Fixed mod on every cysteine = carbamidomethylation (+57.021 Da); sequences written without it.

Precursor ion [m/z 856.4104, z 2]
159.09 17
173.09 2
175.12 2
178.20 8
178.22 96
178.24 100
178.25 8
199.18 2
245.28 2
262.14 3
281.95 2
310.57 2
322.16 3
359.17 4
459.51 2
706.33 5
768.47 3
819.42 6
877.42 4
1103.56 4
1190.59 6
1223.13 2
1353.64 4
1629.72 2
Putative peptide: TAWYSANVLSLEDDK (confidence 99%)
Mods: none
Chemical formula: C76H114N18O27
Monoisotopic mass: 1710.8101 Da
Precursor error: -2.2 ppm
Backbone bonds with an ion: 7 of 14
Observed mass: 1710.806 Da
What each peak is: 262.14: y2, 706.33: y6, 819.42: y7, 1103.56: y10, 1190.59: y11, 1353.64: y12, 173.09: b2, 359.17: b3, 159.09: immonium W

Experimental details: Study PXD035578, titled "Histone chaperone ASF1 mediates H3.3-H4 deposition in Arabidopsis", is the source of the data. The sample was sourced from Arabidopsis thaliana. Sample details: strain: Col-0; method: IP-MS, 140 min gradient, Orbitrap. Digestion of the proteins employed trypsin. Fragmentation was done with HCD.